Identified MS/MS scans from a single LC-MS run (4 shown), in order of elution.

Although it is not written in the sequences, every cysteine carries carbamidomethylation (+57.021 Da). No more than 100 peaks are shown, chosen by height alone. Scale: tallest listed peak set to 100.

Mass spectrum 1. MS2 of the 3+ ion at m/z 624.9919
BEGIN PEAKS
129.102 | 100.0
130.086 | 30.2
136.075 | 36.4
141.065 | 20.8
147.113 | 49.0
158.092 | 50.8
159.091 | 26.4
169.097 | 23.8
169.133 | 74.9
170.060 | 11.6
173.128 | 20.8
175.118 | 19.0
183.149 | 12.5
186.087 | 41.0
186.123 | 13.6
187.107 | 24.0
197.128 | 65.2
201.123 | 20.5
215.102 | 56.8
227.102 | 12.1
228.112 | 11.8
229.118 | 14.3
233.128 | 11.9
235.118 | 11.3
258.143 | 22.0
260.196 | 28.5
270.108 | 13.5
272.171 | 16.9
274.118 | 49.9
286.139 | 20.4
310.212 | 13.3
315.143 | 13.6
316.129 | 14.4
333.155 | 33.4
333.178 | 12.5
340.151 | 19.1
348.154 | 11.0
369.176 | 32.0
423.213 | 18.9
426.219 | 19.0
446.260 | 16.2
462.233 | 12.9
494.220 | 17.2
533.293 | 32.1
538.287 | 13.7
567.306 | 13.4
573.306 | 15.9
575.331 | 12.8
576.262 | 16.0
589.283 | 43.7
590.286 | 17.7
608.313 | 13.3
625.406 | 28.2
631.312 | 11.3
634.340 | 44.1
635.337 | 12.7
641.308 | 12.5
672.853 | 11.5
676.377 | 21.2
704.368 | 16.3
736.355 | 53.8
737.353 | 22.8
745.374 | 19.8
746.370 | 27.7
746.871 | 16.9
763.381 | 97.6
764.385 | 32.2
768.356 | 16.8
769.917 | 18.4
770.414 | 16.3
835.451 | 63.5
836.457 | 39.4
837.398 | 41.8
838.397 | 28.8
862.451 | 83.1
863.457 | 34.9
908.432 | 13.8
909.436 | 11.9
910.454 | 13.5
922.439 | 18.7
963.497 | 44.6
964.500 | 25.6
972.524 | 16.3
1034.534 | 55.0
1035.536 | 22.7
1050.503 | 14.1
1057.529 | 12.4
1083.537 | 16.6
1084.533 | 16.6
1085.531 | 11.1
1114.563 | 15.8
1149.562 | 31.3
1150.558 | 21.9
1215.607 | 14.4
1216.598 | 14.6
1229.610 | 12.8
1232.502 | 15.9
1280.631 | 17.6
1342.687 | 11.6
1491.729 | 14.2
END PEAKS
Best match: GKPVFETGPHFTLWEK
Estimated probability: 0.99
Lower-ranked matches: n/a
Peak labels:
- y1-18, 129.10
- y1-17, 130.09
- y1, 147.11
- Imm-W, 159.09
- b2-17, 169.10
- b2, 186.12
- y2-18, 258.14
- y3, 462.23
- y10^2, 608.31
- b12-17^2, 641.31
- y5, 676.38
- y12^2, 746.37
- y12^2 13C, 746.87
- y8, 1057.53
- y9, 1114.56
- y10, 1215.61
- b12-18, 1280.63
- y12, 1491.73

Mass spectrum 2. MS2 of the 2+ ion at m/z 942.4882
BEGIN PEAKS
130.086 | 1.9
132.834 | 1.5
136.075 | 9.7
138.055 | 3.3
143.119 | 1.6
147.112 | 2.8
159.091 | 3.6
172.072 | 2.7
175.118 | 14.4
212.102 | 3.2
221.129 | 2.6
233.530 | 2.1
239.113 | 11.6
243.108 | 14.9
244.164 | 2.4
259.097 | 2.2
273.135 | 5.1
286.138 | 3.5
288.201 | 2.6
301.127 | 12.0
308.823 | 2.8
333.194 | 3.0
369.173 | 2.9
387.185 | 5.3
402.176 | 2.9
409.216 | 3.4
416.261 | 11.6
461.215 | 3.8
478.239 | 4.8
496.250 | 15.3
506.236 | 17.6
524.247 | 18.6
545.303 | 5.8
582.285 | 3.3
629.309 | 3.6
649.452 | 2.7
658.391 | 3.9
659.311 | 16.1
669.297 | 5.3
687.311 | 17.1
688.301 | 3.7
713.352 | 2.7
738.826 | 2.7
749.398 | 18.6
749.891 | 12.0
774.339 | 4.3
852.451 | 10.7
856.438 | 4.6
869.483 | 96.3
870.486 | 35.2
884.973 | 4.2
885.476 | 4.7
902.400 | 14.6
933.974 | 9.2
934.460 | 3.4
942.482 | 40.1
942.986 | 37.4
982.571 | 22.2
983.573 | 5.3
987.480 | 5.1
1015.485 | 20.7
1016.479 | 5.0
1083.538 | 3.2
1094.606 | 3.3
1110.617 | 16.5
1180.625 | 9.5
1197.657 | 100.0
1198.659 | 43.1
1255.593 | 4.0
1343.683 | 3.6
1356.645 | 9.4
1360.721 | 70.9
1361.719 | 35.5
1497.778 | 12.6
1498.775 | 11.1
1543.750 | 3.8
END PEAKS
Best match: DGLTHYSQLPNIEQLR
Estimated probability: 0.99
Lower-ranked matches: n/a
Peak labels:
- Imm-Y, 136.08
- y1, 175.12
- PN internal, 212.10
- TH internal, 239.11
- HY-28 internal, 273.14
- b3, 286.14
- y2, 288.20
- HY internal, 301.13
- b4-18, 369.17
- b4, 387.19
- THY internal, 402.18
- GLTH internal, 409.22
- y3, 416.26
- a5, 496.25
- b5-18, 506.24
- b5, 524.25
- y4, 545.30
- PNIEQ internal, 582.29
- y5, 658.39
- a6, 659.31
- b6-18, 669.30
- b6, 687.31
- y12^2, 749.40
- b7, 774.34
- y7-17, 852.45
- y7, 869.48
- y7 13C, 870.49
- y15^2, 884.97
- y15^2 13C, 885.48
- b8, 902.40
- prec-17^2, 933.97
- prec^2, 942.48
- prec^2 13C, 942.99
- y8, 982.57
- y8 13C, 983.57
- b9, 1015.49
- y9, 1110.62
- y10-17, 1180.63
- y10, 1197.66
- y10 13C, 1198.66
- y11-17, 1343.68
- y11, 1360.72
- y11 13C, 1361.72
- y12, 1497.78
- y12 13C, 1498.78

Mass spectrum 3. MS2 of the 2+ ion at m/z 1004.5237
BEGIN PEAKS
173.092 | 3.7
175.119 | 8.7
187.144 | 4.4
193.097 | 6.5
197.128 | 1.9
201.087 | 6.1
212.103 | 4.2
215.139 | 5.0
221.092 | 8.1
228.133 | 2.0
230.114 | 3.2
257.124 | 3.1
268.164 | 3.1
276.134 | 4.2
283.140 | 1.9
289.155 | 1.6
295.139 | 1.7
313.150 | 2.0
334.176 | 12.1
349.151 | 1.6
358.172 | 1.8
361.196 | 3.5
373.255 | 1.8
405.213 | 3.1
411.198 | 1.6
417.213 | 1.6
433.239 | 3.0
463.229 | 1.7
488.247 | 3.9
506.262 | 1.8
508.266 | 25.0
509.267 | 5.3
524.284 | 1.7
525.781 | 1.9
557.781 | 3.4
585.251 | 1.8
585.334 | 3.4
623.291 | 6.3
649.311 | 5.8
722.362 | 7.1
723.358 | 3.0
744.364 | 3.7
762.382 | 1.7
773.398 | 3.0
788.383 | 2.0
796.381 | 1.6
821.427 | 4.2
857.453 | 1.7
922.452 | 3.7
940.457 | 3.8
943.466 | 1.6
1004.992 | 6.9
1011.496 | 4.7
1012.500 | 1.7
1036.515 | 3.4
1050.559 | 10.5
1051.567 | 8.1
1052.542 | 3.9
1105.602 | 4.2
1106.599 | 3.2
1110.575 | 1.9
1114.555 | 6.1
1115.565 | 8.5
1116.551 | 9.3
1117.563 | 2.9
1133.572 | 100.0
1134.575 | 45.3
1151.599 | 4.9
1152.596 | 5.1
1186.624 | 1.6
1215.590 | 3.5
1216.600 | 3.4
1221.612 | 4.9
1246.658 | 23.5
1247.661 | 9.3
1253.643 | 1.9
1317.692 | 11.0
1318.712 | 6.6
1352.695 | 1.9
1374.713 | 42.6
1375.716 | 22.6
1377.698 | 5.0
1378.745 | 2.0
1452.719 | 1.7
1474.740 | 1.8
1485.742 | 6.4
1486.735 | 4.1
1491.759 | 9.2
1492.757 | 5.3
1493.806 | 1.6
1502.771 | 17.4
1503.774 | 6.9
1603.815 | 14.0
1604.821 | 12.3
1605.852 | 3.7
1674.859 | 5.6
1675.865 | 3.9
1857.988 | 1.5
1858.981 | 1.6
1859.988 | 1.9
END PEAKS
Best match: GYIATQGALPNTVVDFWR
Estimated probability: 0.90
Lower-ranked matches: n/a
Peak labels:
- AT internal, 173.09
- y1, 175.12
- a2, 193.10
- PN internal, 212.10
- b2, 221.09
- TQ internal, 230.11
- QGA internal, 257.12
- PNT-18 internal, 295.14
- PNT internal, 313.15
- b3, 334.18
- ATQG internal, 358.17
- y2, 361.20
- b4, 405.21
- b5-18, 488.25
- b5, 506.26
- y3, 508.27
- y3 13C, 509.27
- y4, 623.29
- y5, 722.36
- b8-18, 744.36
- b8, 762.38
- y6, 821.43
- b9-18, 857.45
- y8, 1036.52
- y9-18, 1115.57
- y9-17, 1116.55
- y9-17 13C, 1117.56
- y9, 1133.57
- y9 13C, 1134.58
- y10, 1246.66
- y10 13C, 1247.66
- y11, 1317.69
- y12, 1374.71
- y12 13C, 1375.72
- y13-17, 1485.74
- y13-17 13C, 1486.74
- y13, 1502.77
- y13 13C, 1503.77
- y14, 1603.82
- y14 13C, 1604.82
- y15, 1674.86
- y15 13C, 1675.87
Probable second peptide in the scan: ELPDEDKIELAVINPAYVM(+15.99)GPVINGSQCTSLEIVKR/4 at m/z 1004.27, with b8 940.46, y9 1105.60, b12 1352.70, y13 1491.76, y17 1857.99

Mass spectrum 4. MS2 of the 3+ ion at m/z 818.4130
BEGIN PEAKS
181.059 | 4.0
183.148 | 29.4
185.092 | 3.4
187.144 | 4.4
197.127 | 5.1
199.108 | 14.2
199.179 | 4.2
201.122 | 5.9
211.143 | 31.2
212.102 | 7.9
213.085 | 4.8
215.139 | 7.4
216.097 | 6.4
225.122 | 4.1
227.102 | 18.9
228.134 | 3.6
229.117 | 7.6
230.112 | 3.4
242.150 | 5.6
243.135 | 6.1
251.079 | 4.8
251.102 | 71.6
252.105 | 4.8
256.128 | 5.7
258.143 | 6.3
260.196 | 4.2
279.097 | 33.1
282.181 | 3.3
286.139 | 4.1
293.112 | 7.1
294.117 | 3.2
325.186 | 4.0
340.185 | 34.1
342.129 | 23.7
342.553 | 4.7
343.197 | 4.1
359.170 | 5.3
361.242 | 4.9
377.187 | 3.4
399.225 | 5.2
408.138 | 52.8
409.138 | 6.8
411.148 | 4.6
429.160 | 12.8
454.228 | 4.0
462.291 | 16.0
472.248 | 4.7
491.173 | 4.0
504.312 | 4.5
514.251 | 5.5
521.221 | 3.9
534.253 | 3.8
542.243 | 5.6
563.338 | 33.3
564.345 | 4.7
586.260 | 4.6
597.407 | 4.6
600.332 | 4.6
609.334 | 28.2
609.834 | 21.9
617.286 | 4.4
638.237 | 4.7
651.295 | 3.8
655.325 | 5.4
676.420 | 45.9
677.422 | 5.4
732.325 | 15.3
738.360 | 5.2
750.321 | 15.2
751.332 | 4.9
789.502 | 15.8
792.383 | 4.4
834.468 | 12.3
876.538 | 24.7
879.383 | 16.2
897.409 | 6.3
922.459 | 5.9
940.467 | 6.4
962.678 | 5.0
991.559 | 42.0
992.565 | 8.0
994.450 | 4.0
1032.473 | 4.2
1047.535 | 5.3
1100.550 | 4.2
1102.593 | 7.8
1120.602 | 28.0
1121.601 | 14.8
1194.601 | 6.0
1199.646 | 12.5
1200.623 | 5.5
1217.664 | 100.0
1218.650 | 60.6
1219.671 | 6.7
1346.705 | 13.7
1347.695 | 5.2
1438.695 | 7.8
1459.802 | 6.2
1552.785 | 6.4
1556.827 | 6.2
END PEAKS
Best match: DYEIQTFPLEPEDSILTTTLK
Estimated probability: 0.99
Lower-ranked matches: n/a
Peak labels:
- PL-28 internal, 183.15
- LT-28 internal, 187.14
- LT-18 internal, 197.13
- EP-28 internal, 199.11
- SI internal, 201.12
- PL internal, 211.14
- QT-18 internal, 212.10
- LT internal, 215.14
- EI-18 internal, 225.12
- EP internal, 227.10
- QT internal, 230.11
- IQ internal, 242.15
- EI internal, 243.14
- a2, 251.10
- a2 13C, 252.11
- y2, 260.20
- b2, 279.10
- YE internal, 293.11
- YE internal 13C, 294.12
- IQT-18 internal, 325.19
- PLE internal, 340.19
- PED internal, 342.13
- IQT internal, 343.20
- y3, 361.24
- b3, 408.14
- b3 13C, 409.14
- PEDS internal, 429.16
- y4, 462.29
- b4, 521.22
- YEIQ internal, 534.25
- PEDSI internal, 542.24
- y5, 563.34
- y5 13C, 564.35
- y11-18^2, 600.33
- y11^2, 609.33
- y11^2 13C, 609.83
- PEDSIL internal, 655.33
- y6, 676.42
- y6 13C, 677.42
- b6-18, 732.33
- b6, 750.32
- b6 13C, 751.33
- y7, 789.50
- y8, 876.54
- b7-18, 879.38
- b7, 897.41
- y9, 991.56
- y9 13C, 992.57
- b8, 994.45
- y10-18, 1102.59
- y10, 1120.60
- y10 13C, 1121.60
- y11-18, 1199.65
- y11-17, 1200.62
- y11, 1217.66
- y12, 1346.71
- y13, 1459.80
- y14, 1556.83

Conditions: Sample source (organism): Mytilus edulis. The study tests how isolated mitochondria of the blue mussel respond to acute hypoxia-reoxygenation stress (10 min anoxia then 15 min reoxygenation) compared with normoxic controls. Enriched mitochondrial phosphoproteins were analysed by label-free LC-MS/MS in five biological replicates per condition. Conditions of this sample: material: digestive gland mitochondria; extract: phosphoprotein enrichment; treatment: hypoxia-reoxygenation (10 min anoxia, 15 min reoxygenation). The peptides come from proteins digested with trypsin. Instrument used: Q Exactive.